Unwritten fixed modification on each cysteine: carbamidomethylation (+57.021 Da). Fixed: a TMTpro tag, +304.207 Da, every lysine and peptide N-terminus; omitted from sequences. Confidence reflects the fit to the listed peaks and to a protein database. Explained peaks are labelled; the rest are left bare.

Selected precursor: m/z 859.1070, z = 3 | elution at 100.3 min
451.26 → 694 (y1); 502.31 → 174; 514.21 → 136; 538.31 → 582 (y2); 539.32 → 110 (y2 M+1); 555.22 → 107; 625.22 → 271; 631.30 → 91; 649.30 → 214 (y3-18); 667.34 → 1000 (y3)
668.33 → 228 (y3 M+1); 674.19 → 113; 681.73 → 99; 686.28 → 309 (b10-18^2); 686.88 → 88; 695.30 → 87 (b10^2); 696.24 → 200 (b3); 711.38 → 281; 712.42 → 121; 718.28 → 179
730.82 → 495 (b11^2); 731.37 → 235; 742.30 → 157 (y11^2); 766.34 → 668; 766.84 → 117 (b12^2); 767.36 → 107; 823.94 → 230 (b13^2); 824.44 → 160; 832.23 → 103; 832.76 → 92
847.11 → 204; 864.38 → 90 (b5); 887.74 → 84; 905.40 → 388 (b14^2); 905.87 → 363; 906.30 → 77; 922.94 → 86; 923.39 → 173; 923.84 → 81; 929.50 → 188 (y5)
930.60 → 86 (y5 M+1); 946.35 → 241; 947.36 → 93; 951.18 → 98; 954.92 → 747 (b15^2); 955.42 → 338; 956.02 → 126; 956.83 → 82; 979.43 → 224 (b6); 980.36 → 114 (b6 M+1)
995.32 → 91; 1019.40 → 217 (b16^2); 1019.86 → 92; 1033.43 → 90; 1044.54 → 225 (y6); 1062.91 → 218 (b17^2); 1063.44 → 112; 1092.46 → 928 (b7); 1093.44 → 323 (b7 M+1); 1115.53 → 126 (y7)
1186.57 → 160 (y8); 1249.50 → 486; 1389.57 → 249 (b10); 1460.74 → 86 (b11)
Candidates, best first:
  DEM(+15.99)PADLPSLAADYVESK, probability 99%
Theoretical neutral mass: 2574.3020 Da
Precursor error: -1.1 ppm
Matched intensity: 60%
Cleavages seen: 12 of 17
Measured neutral mass: 2574.299 Da
Peptide ends: one end was not made by the enzyme
Residues the ladder does not order: D1-M3, P4-A5, P8-L10

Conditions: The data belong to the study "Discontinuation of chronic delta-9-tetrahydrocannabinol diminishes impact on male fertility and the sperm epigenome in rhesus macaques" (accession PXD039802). Sampled organism(s): Macaca mulatta. Proteins were digested with trypsin. MS/MS acquired on Orbitrap Fusion. Expect fragment mass errors of up to 0.5 m/z.